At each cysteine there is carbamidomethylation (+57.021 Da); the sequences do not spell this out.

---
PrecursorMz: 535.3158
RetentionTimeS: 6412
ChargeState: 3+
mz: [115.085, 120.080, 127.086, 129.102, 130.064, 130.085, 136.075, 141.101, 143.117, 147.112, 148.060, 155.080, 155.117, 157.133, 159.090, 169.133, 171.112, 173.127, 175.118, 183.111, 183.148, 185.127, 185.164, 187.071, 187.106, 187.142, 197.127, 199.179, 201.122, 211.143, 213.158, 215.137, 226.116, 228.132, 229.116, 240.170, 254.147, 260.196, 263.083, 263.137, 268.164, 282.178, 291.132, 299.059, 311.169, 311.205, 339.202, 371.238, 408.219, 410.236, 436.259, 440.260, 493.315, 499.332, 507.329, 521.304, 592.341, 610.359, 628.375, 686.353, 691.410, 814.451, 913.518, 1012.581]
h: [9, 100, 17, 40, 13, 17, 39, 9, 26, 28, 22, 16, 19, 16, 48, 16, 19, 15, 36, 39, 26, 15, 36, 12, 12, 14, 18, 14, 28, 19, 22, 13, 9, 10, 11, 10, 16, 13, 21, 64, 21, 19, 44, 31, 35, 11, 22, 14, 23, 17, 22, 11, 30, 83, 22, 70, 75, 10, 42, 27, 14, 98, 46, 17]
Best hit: (+26.02)-VGAGPLAVVWEPVRK
Match confidence: 90%
Also possible: nothing close
Precursor mass error: +0.6 ppm; Share of listed intensity explained: 46%; Bond coverage: 11 of 14; Measured neutral mass: 1602.926 Da; Order not shown by the fragments: V1-G2, P12-R14
Fragment assignments:
  129.102 y1-H2O
  130.085 y1-NH3
  147.112 y1
  155.117 a2
  159.090 Imm-W
  183.111 b2
  226.116 int. AGP
  254.147 b3
  268.164 int. GPL
  282.178 int. PLA
  311.169 b4
  339.202 int. AGPL
  408.219 b5
  499.332 y4
  521.304 b6
  592.341 b7
  610.359 y5-H2O
  628.375 y5
  691.410 b8
  814.451 y6
  913.518 y7
  1012.581 y8

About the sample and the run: The proteins were cleaved with trypsin. Instrument and fragmentation method: Q Exactive Plus, HCD.